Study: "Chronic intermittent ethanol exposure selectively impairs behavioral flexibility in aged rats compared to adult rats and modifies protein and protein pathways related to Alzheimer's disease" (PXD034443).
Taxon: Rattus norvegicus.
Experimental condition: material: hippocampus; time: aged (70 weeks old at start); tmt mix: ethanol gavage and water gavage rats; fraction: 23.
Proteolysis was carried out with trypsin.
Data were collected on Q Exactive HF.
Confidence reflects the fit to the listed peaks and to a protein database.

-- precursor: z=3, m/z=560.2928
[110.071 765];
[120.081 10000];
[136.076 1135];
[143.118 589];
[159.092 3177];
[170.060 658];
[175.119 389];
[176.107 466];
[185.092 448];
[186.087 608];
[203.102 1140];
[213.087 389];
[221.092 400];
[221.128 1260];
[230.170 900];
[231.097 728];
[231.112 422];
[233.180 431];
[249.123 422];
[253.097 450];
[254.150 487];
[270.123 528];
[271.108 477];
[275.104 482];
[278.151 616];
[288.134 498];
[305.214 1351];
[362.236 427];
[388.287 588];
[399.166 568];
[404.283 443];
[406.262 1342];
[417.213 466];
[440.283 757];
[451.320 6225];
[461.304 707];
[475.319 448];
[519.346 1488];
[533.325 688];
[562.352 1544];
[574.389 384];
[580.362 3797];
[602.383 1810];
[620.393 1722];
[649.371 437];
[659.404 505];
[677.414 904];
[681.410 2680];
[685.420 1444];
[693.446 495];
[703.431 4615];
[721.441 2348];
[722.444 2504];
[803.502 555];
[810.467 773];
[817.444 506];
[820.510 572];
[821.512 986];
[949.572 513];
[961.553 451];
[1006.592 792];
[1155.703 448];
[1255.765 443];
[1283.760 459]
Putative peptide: WTEYGLTFTEK[+304.2071] [0.80]
Fragment annotation: 120.081 = imm F; 136.076 = imm Y; 159.092 = imm W; 203.102 = TE-CO internal; 213.087 = TE-H2O internal; 221.092 = YG internal; 221.128 = TF-CO internal; 231.097 = TE internal; 231.112 = TF-H2O internal; 249.123 = TF internal; 270.123 = b2-H2O; 288.134 = b2; 305.214 = tag ion; 399.166 = b3-H2O; 451.320 = y1; 562.352 = y2-H2O; 580.362 = y2; 681.410 = y3; 810.467 = y4-H2O